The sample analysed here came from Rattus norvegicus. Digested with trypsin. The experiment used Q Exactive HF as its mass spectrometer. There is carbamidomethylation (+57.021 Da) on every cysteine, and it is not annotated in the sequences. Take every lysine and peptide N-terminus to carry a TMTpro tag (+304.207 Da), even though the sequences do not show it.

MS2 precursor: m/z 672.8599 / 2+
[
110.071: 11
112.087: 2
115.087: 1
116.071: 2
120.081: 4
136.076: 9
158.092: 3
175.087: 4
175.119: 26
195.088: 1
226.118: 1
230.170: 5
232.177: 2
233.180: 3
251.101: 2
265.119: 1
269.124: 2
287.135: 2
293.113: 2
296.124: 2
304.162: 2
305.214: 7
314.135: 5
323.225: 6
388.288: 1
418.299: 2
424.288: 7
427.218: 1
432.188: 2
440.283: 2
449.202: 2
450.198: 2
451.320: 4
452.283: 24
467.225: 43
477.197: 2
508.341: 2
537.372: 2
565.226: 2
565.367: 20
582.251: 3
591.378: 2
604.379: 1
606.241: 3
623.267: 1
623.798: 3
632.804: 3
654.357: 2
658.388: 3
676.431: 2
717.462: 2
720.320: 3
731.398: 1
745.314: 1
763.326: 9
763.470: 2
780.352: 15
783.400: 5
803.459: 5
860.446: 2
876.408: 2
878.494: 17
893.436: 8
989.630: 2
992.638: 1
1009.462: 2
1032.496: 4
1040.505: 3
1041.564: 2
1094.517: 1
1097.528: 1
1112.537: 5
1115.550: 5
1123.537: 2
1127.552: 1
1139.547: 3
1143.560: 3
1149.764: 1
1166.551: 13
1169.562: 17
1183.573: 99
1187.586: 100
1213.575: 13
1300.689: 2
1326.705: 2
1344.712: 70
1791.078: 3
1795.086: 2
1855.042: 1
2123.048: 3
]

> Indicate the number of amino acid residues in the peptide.
Residue count: 8.

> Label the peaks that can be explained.
y1 = 175.119, y2 = 304.162, y3 = 467.225, y4 = 582.251, y6 = 780.352, y7 = 893.436, b1 = 452.283, b2 = 565.367, b4 = 763.470, b5 = 878.494, b6 = 1041.564, y1-17 = 158.092, y2-17 = 287.135, y3-17 = 450.198, y4-17 = 565.226, y6-17 = 763.326, y7-17 = 876.408, a1 = 424.288, a2 = 537.372, precursor = 1344.712, internal-PTD-18 = 296.124, internal-PTD = 314.135, internal-LPTD = 427.218, internal-PTDY = 477.197, internal-PTDYE = 606.241, imm R-17 = 112.087, imm F = 120.081, imm Y = 136.076, whole tag = 305.214

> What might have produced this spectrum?
FLPTDYER
Match confidence: very high, 99%
Alternative assignments: nothing close

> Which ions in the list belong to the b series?
b1, b2, b4, b5 and b6.

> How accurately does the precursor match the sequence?
+0.5 ppm, based on a calculated m/z of 672.8596.

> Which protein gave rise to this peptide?
Formin-like 1 (Fmnl1, A0A8I5ZYX6), residues 757 to 764.

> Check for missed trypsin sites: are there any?
Missed sites: 0.